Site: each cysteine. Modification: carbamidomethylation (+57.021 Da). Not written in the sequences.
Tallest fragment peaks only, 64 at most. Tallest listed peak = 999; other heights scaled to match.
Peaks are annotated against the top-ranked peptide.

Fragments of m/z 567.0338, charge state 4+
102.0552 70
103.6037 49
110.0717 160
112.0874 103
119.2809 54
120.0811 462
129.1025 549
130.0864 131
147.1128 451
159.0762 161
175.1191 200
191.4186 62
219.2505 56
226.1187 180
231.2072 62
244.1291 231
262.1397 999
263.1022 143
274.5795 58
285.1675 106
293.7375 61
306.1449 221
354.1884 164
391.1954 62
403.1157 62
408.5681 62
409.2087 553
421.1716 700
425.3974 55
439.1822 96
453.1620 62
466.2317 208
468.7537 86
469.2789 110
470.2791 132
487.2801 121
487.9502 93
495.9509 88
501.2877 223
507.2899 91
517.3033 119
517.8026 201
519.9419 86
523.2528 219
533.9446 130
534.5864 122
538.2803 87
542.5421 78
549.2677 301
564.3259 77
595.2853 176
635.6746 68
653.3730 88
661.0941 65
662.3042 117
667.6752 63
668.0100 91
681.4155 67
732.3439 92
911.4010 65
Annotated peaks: no ion series assigned
Likeliest peptide: unassigned
Neutral mass: 2264.106 Da

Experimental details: The biological material was derived from Homo sapiens. Measured on Q Exactive HF.